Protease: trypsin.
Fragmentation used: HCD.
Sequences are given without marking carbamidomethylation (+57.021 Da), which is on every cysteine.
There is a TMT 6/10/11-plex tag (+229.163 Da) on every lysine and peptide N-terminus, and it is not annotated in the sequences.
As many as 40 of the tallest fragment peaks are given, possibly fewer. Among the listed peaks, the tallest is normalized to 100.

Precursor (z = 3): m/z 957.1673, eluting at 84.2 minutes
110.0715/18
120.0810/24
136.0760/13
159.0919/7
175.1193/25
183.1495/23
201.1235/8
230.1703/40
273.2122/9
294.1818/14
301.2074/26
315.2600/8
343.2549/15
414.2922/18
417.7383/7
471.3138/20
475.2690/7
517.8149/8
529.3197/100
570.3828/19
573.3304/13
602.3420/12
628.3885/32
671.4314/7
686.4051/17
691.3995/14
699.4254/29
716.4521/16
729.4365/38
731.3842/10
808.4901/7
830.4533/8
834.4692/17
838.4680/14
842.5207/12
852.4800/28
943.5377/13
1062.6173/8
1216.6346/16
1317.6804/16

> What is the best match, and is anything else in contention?
LQVEH(ox)PITEM(ox)ITGTDLVEWQIR (strong, 90%)

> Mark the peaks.
mz,ion
230.1703,whole tag
699.4254,b4
852.4800,b5
175.1193,y1
471.3138,b2
570.3828,b3
110.0715,imm H
834.4692,b5-H2O
1216.6346,y10
1317.6804,y11
343.2549,b1
573.3304,b8-H2O++
943.5377,y7
602.3420,y4
731.3842,y5
830.4533,y6
1062.6173,b7
315.2600,a1
159.0919,imm W
475.2690,b6++
417.7383,b5-H2O++
671.4314,a4

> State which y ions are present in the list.
y1, y4, y5, y6, y7, y10 and y11.

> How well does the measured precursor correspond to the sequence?
The deviation from the calculated m/z of 957.1704 is -3.3 ppm.